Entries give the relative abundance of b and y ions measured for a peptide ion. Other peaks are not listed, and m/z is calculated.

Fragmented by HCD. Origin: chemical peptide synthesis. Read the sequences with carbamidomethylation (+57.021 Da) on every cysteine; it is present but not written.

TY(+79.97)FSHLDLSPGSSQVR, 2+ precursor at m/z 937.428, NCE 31
* (175.119,250) y(1)
* (274.187,60) y(2)
* (345.085,340) b(2)
* (492.153,60) b(3)
* (648.339,100) y(12)++
* (691.855,80) y(13)++
* (716.244,310) b(5)
* (730.384,999) y(7)
* (765.389,180) y(14)++
* (817.416,619) y(8)
* (829.328,270) b(6)
* (930.500,480) y(9)
* (944.355,440) b(7)
* (1045.527,779) y(10)
* (1057.439,180) b(8)
* (1144.471,100) b(9)
* (1158.611,509) y(11)
* (1382.702,100) y(13)

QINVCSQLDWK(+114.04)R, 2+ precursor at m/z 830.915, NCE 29
* (175.119,200) y(1)
* (242.150,170) b(2)
* (356.193,250) b(3)
* (417.257,120) y(2)
* (455.261,120) b(4)
* (603.336,430) y(3)
* (603.788,150) y(8)++
* (653.322,60) y(9)++
* (710.344,70) y(10)++
* (718.363,350) y(4)
* (831.447,559) y(5)
* (959.506,170) y(6)
* (1046.538,629) y(7)
* (1206.568,999) y(8)
* (1305.637,230) y(9)
* (1419.680,500) y(10)

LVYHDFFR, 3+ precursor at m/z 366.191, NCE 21
* (175.119,20) y(1)
* (213.160,60) b(2)
* (257.145,10) b(4)++
* (322.187,30) y(2)
* (361.174,609) y(5)++
* (442.706,999) y(6)++
* (469.256,80) y(3)
* (492.240,659) y(7)++
* (584.283,280) y(4)
* (721.342,130) y(5)
* (884.405,20) y(6)

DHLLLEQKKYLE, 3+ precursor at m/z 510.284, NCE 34
* (148.060,569) y(1)
* (240.134,50) b(4)++
* (253.093,999) b(2)
* (261.145,140) y(2)
* (340.703,20) y(5)++
* (366.177,529) b(3)
* (404.732,60) y(6)++
* (424.208,10) y(3)
* (469.253,30) y(7)++
* (479.261,390) b(4)
* (489.274,20) b(8)++
* (525.795,110) y(8)++
* (552.303,90) y(4)
* (553.322,50) b(9)++
* (582.337,130) y(9)++
* (592.345,170) b(5)
* (634.854,60) b(10)++
* (638.879,200) y(10)++
* (680.398,90) y(5)
* (691.396,40) b(11)++
* (721.388,70) b(6)
* (808.456,30) y(6)
* (849.446,20) b(7)
* (937.499,30) y(7)
* (1050.583,20) y(8)